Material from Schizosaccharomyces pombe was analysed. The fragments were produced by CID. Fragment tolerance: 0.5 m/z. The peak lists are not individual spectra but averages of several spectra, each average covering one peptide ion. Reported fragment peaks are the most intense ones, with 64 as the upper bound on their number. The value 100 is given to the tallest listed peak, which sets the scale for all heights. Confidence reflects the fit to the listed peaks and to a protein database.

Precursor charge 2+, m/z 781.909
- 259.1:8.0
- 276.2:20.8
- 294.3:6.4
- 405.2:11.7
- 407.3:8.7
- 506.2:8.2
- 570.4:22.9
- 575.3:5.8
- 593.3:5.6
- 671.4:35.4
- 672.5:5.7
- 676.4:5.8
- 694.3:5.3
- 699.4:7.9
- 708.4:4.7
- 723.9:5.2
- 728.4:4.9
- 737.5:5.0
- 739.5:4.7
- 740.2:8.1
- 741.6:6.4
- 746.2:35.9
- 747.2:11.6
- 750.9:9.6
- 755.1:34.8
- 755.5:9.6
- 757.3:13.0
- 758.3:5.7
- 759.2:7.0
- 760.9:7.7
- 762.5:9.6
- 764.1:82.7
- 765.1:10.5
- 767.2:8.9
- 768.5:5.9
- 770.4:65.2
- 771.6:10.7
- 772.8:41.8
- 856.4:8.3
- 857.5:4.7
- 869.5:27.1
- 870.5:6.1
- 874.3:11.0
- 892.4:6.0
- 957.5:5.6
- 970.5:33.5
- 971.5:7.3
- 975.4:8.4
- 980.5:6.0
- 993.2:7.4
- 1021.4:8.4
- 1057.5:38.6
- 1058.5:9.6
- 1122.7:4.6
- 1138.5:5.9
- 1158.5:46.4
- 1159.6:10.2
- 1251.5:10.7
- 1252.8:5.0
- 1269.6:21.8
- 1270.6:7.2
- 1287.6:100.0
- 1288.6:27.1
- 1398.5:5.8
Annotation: y2 at 294.3, y3 at 407.3, y4 at 570.4, y5 at 671.4, y6 at 770.4, y7 at 869.5, y8 at 970.5, y9 at 1057.5, y10 at 1158.5, y11 at 1287.6, y12++ at 708.4, b2 at 276.2, b3 at 405.2, b4 at 506.2, b5 at 593.3, b6 at 694.3, b8 at 892.4, b11 at 1269.6, b2-NH3 at 259.1, b5-H2O at 575.3, b6-H2O at 676.4, b8-H2O at 874.3, b9-H2O at 975.4, b10-H2O at 1138.5, b11-H2O at 1251.5, parent-H2O++ at 772.8, y5 iso1 at 672.5, y6 iso1 at 771.6, y7 iso1 at 870.5, y8 iso1 at 971.5, y9 iso1 at 1058.5, y10 iso1 at 1159.6, y11 iso1 at 1288.6
Suggested sequence: FQETSTVVTYLFK
Estimated probability: 99%
Formula: C74H111N15O22
Calculated mass: 1561.8028 Da
Explained intensity: 64%
Bond coverage: 11 of 12
Source protein: Probable arginine--tRNA ligase, cytoplasmic (mrs1, O74781)
Protein positions: 555-567
Organism: Schizosaccharomyces pombe
Residues whose order the peaks leave open: F12-K13